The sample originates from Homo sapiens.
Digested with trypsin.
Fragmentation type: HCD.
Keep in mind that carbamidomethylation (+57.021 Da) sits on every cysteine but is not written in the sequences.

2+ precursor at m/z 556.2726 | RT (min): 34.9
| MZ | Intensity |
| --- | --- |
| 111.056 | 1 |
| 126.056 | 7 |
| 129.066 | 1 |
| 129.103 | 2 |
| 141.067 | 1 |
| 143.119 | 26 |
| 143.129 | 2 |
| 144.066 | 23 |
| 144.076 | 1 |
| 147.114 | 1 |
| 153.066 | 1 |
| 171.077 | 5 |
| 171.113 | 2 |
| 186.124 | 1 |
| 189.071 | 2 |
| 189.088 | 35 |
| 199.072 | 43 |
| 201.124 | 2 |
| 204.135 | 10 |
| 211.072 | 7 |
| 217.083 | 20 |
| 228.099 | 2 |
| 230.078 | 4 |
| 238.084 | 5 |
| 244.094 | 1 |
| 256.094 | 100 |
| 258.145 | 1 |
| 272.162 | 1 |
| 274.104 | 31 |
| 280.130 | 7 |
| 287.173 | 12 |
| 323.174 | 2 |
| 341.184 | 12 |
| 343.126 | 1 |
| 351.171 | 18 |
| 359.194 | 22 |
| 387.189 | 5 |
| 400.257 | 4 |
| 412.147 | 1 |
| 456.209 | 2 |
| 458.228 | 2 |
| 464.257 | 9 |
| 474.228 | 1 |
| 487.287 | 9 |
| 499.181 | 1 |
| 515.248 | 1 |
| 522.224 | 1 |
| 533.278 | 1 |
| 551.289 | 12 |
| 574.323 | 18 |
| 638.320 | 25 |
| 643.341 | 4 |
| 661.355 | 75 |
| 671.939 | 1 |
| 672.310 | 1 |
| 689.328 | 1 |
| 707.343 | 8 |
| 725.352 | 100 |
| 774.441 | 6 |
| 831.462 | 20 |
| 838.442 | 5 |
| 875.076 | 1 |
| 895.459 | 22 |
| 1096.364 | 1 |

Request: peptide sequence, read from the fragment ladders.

A neutral mass of 1110.531 Da follows from the precursor at m/z 556.2726 with charge 2+.

y series read C-terminus first; origin at water plus a proton (19.018):
y1 147.114: +128.096 = K
y2 204.135: +57.021 = G
y3 351.171: +147.036 = M(+15.99)
y4 464.257: +113.086 = L/I
y5 551.289: +87.032 = S
y6 638.320: +87.031 = S
y7 725.352: +87.032 = S
y8 838.442: +113.090 = L/I
y9 895.459: +57.017 = G
The gap from the last y ion to the whole peptide (MH+) is 216.08, which corresponds to a gap that fits D + T, or E + S (order open)

Stepping through the b ions from the N-terminus, beginning from a proton (1.007):
b2 217.083: +216.076 = a gap that fits D + T, or E + S (order open)
b3 274.104: +57.021 = G
b4 387.189: +113.085 = L/I

What the steps support is [216.076 Da]GLSSSLM[+15.9949]GK; they leave the rest open. Mass does not tell L from I, so L stands for either.

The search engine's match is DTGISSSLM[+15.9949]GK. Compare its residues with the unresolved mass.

Gap 216.076 -> DT (216.075)
Calculated mass 1110.523 Da; observed 1110.531 Da.

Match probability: 99%
Matched peaks: 147.114 = y1, 204.135 = y2, 351.171 = y3, 464.257 = y4, 551.289 = y5, 638.320 = y6, 725.352 = y7, 838.442 = y8, 895.459 = y9, 217.083 = b2, 274.104 = b3, 387.189 = b4, 129.103 = y1-H2O, 186.124 = y2-H2O, 287.173 = y3-CH4SO, 400.257 = y4-CH4SO, 487.287 = y5-CH4SO, 533.278 = y5-H2O, 574.323 = y6-CH4SO, 661.355 = y7-CH4SO, 707.343 = y7-H2O, 774.441 = y8-CH4SO, 831.462 = y9-CH4SO, 199.072 = b2-H2O, 256.094 = b3-H2O, 456.209 = b5-H2O, 189.088 = a2, 359.194 = a4, 143.119 = internal-GI-CO, 171.113 = internal-GI, 201.124 = internal-IS, 258.145 = internal-GIS, 272.162 = internal-TGI